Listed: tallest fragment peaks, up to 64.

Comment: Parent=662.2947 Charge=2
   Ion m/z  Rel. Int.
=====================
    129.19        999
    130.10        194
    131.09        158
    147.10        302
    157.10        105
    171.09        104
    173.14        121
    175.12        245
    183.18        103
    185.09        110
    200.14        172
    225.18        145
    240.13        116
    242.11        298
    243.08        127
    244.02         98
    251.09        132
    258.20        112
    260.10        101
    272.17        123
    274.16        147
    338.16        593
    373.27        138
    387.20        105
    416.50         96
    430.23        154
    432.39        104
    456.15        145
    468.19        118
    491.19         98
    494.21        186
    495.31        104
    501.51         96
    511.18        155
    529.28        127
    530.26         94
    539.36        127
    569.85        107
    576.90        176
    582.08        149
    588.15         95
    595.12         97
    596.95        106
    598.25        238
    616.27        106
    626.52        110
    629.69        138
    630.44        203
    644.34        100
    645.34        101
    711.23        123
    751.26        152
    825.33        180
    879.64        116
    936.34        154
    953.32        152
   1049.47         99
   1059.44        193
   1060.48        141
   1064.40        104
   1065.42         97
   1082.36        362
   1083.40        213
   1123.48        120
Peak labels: 175.12 = y1+, 272.17 = y2+, 373.27 = y3+, 430.23 = y4+, 338.16 = y7++, 953.32 = y9+, 1082.36 = y10+, 171.09 = b2+, 242.11 = b3+, 468.19 = b5+, 157.10 = y1-H2O+, 936.34 = y9-NH3+, 1064.40 = y10-H2O+, 1083.40 = y10+ M+1
Ranking:
1. LGAEPT[Phospho]CAAGTPR	0.95
Modifications: phosphorylation on T6; Chemical formula: C51H87N16O21PS; Monoisotopic mass: 1322.5690 Da; Precursor error: +4.4 ppm; Bonds covered: 9 of 12; Observed mass: 1322.575 Da; Residues whose order the peaks leave open: L1-G2, C7-A9

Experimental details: The material is from Mus musculus. The sample: material: endothelial cells. These spectra were measured on Orbitrap Fusion Lumos. Fragment masses are of low resolution, good to about 0.5 m/z.